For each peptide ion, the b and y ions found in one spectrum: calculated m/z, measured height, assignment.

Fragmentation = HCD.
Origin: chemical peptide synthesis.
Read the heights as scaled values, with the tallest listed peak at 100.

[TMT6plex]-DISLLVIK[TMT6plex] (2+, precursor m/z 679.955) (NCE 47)
345.197 100 b1
376.276 48 y1
458.281 29 b2
489.360 33 y2
545.313 66 b3
588.428 18 y3
658.397 58 b4
701.512 9 y4
771.481 42 b5
814.596 3 y5
870.550 14 b6
901.628 4 y6
983.634 2 b7
1014.712 1 y7

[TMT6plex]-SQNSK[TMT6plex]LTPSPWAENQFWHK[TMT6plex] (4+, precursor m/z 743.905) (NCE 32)
257.171 51 y2(2+)
317.202 2 b1
350.211 34 y3(2+)
376.276 73 y1
423.745 17 y4(2+)
487.774 4 y5(2+)
502.300 12 b5(2+)
513.335 100 y2
544.796 19 y6(2+)
558.843 26 b6(2+)
609.366 100 b7(2+)
644.835 5 y8(2+)
699.414 62 y3
701.409 69 b9(2+)
786.401 12 y10(2+)
842.975 31 b11(2+)
846.482 31 y4
866.448 3 b18(3+)
878.493 36 b12(2+)
943.015 28 b13(2+)
974.541 5 y5
1000.036 14 b14(2+)
1064.065 12 b15(2+)
1088.584 4 y6
1137.600 7 b16(2+)
1217.725 4 b7

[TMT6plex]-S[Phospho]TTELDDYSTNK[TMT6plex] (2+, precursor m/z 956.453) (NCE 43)
376.276 100 y1
397.169 21 b1
490.319 46 y2
591.366 34 y3
678.398 27 y4
841.462 21 y5
956.489 17 y6